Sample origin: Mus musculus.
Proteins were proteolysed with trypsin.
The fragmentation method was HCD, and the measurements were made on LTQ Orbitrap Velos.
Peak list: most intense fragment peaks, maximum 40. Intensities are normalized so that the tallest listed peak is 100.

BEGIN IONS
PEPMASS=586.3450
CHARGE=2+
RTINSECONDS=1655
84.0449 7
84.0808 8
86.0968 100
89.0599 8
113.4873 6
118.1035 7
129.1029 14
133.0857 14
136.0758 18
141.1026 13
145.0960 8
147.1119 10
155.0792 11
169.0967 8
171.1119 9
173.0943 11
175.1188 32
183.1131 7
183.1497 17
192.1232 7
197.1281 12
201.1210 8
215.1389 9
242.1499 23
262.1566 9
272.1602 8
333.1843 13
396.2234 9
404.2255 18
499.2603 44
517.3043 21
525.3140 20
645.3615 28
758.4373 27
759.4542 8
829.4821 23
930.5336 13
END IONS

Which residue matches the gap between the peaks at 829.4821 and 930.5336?
The gap comes to 101.0515. The residue that fits is threonine (T), residue mass 101.0477.

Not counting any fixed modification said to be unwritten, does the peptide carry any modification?
None.

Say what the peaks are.
175.1188: y1 +R, 333.1843: y3 +AS, 404.2255: y4 +A, 517.3043: y5 +L, 645.3615: y6 +Q, 758.4373: y7 +L, 829.4821: y8 +A, 930.5336: y9 +T, 242.1499: b3 +AGL, 396.2234: b5-H2O, 171.1119: internal GL, 197.1281: internal LT-H2O, 215.1389: internal LT, 272.1602: internal GLT, 84.0449: imm. Q-NH3, 86.0968: imm. L/I

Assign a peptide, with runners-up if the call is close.
AGLTALQLAASR (0.99)

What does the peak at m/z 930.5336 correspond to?
The peak at m/z 930.5336 belongs to y9, i.e. the last 9 residues (TALQLAASR), charge 1+.